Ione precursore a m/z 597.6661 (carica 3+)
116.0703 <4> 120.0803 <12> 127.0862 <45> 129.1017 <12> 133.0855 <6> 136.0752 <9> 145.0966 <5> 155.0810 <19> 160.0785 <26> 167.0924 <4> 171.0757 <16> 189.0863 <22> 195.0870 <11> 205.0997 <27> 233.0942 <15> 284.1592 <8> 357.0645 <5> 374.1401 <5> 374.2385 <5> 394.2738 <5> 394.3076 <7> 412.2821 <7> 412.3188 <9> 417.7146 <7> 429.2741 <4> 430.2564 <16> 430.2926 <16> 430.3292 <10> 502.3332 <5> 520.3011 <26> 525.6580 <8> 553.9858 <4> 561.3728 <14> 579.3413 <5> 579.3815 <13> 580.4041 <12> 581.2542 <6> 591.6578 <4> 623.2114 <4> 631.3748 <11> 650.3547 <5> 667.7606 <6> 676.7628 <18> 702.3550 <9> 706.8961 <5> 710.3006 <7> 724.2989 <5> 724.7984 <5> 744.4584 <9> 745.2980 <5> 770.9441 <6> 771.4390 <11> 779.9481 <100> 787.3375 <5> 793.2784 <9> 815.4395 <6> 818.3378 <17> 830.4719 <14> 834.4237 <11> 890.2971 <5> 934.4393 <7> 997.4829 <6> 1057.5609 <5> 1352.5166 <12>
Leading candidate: MTPTRFAEIIEKNLK (99%)
Modifications: none | Elemental formula: C80H135N21O23S | Calculated mass: 1789.9760 Da | Error: +0.2 ppm | Intensity explained: 38% | Bonds covered: 7 of 14 | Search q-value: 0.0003 | Observed mass: 1789.976 Da | Residues the ladder does not order: P3-E8, N13-K15
Interpreted peaks:
m/z 779.9481: y13^2
m/z 205.0997: a2
m/z 520.3011: y13^3
m/z 233.0942: b2
m/z 830.4719: y14^2
m/z 129.1017: y1-H2O
m/z 120.0803: immonium F
m/z 771.4390: y13-NH3^2
m/z 631.3748: y5
m/z 744.4584: y6
m/z 702.3550: internal-PTRFAE
m/z 934.4393: b8
m/z 770.9441: y13-H2O^2
m/z 502.3332: y4
m/z 374.2385: y3
m/z 553.9858: y14^3
m/z 429.2741: y7^2
m/z 591.6578: parent-H2O^3

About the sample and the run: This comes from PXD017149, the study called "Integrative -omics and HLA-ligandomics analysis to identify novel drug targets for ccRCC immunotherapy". The biological source of the sample is Homo sapiens. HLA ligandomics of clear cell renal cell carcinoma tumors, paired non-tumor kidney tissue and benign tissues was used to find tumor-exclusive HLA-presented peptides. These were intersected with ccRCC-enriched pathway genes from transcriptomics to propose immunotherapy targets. Data were acquired on peptides that had not been treated with a protease. How were the spectra acquired? On LTQ Orbitrap, using HCD.